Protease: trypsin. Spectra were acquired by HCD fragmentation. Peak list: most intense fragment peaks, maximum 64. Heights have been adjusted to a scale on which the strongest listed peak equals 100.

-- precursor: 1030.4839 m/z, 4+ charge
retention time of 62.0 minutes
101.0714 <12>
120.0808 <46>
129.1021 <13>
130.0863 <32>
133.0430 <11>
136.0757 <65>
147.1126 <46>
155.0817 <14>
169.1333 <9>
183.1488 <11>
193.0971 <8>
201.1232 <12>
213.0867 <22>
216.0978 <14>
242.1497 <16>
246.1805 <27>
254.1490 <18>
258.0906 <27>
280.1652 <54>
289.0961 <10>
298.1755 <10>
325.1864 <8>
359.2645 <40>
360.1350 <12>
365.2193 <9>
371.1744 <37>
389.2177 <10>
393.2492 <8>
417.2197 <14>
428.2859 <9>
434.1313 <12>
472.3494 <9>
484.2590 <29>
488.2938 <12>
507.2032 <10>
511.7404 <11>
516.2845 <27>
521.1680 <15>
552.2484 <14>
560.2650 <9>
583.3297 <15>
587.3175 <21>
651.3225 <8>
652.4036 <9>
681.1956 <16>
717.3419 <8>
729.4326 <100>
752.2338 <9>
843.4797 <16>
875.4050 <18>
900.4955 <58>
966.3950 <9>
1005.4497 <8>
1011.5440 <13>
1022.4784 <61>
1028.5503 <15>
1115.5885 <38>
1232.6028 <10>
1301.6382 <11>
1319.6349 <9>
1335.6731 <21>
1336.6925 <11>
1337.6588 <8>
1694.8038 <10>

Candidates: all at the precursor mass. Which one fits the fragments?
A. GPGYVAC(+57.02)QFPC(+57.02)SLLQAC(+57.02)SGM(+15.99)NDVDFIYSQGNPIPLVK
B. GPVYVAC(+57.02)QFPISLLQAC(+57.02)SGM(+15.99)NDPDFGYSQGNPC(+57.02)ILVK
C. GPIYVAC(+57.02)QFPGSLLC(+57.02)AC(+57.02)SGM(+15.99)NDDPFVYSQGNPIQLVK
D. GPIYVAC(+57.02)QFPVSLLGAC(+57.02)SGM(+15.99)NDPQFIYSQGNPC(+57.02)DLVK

B: GPVYVAC(+57.02)QFPISLLQAC(+57.02)SGM(+15.99)NDPDFGYSQGNPC(+57.02)ILVK.

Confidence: 99%
Labelled peaks: immonium Q at 101.0714, immonium F at 120.0808, y1-H2O at 129.1021, y1-NH3 at 130.0863, immonium C(cam) at 133.0430, immonium Y at 136.0757, y1 at 147.1126, b2 at 155.0817, internal IS at 201.1232, internal DP at 213.0867, internal SQ at 216.0978, internal LQ at 242.1497, y2 at 246.1805, b3 at 254.1490, internal PC(+57.02) at 258.0906, internal PIS-H2O at 280.1652, internal C(+57.02)Q at 289.0961, internal PIS at 298.1755, y3 at 359.2645, internal AC(+57.02)Q at 360.1350, y6(2+) at 365.2193, internal PC(+57.02)I at 371.1744, internal GM(+15.99)ND at 434.1313, y4 at 472.3494, internal PC(+57.02)IL at 484.2590, internal AC(+57.02)QF at 507.2032, b5 at 516.2845, internal PC(+57.02)ILV at 583.3297, b6 at 587.3175, internal PISLLQ at 652.4036, y6 at 729.4326, y7 at 843.4797, b8 at 875.4050, y8 at 900.4955, b9-NH3 at 1005.4497, b9 at 1022.4784, y9 at 1028.5503, y10 at 1115.5885, b11 at 1232.6028, b12-H2O at 1301.6382, b12 at 1319.6349, y12 at 1335.6731, y15 at 1694.8038